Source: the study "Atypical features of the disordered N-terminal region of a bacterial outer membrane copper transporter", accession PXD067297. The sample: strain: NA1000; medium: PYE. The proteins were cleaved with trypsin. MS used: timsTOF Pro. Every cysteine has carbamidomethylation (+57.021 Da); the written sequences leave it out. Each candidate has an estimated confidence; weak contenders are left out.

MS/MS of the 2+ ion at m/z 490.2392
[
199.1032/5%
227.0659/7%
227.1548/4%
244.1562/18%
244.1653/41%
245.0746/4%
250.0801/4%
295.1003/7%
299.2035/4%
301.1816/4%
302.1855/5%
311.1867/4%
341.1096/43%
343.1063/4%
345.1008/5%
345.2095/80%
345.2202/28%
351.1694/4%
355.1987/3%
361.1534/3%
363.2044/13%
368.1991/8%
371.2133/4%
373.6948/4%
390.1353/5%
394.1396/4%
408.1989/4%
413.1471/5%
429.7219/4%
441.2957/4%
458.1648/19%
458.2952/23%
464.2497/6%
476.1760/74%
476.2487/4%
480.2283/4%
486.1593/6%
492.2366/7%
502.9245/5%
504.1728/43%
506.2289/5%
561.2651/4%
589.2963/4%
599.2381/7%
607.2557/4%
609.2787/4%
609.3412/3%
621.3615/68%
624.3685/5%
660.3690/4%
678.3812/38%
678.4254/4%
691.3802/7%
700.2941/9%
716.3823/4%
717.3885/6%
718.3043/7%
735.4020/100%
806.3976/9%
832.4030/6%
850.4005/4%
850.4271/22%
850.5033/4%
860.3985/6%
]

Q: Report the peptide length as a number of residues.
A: It contains 9 residues.

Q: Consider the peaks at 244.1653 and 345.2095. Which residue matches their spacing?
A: A gap of 101.0442 fits threonine (T), residue mass 101.0477.

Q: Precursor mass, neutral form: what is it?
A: That works out to 978.464 Da: (m/z − 1.00728) × 2.

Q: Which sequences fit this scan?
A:
1. EDGGYITPK (prob. 99%)

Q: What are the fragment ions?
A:
244.1653 y2 +PK
345.2095 y3 +T
458.2952 y4 +I
621.3615 y5 +Y
311.1867 y5^2
678.3812 y6 +G
735.4020 y7 +G
368.1991 y7^2
850.4271 y8 +D
245.0746 b2 +ED
660.3690 y6-H2O
717.3885 y7-H2O
227.0659 b2-H2O
341.1096 b4-H2O
504.1728 b5-H2O
718.3043 b7-H2O